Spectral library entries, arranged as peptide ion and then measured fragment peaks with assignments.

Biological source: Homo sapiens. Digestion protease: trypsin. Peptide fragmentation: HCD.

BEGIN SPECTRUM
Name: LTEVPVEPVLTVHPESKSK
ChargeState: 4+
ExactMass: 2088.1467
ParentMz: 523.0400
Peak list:
102.0555, 56 immonium E
110.0721, 54 immonium H
120.0810, 48
129.1025, 100 y1-H2O
130.0503, 9
130.0867, 12 y1-NH3
136.0761, 27
147.1130, 30 y1
155.0811, 9
157.1336, 47
169.1338, 81
173.1287, 37
175.1194, 40
183.1129, 11
183.1488, 9
185.1287, 35
185.1664, 9
187.1445, 11 a2
197.1291, 92 b2-H2O
199.1804, 11
200.1406, 41
201.1239, 35
215.1398, 32 b2
216.1342, 9 y2-H2O
223.0648, 9
229.1189, 9
234.1451, 12 y2
244.1659, 22
267.1641, 21
288.2039, 8
299.0595, 19
300.0630, 30
301.0595, 51
303.0570, 8
310.1761, 11
310.2121, 13 int(PVL)
314.2089, 9 int(VLT)
316.6985, 23
326.1713, 43 b3-H2O
344.1809, 21 b3
393.2506, 8
441.2495, 28 y12+++
442.2270, 9 int(PESK)
443.2509, 35 b4
460.8003, 9
492.3150, 8
506.7730, 21 y9++
540.3025, 28 b5
563.3196, 38 y10++
601.7745, 12
612.8483, 23 y11++
637.3213, 8
639.3699, 9 b6
661.3771, 55 y12++
675.3685, 73 y6
716.3650, 12
717.3824, 9 y13-NH3++
762.4328, 43
802.4248, 9
812.4232, 27 y7
818.4389, 42
846.4620, 13
861.5019, 36
1125.6169, 10 y10
END SPECTRUM
Confidence: 90%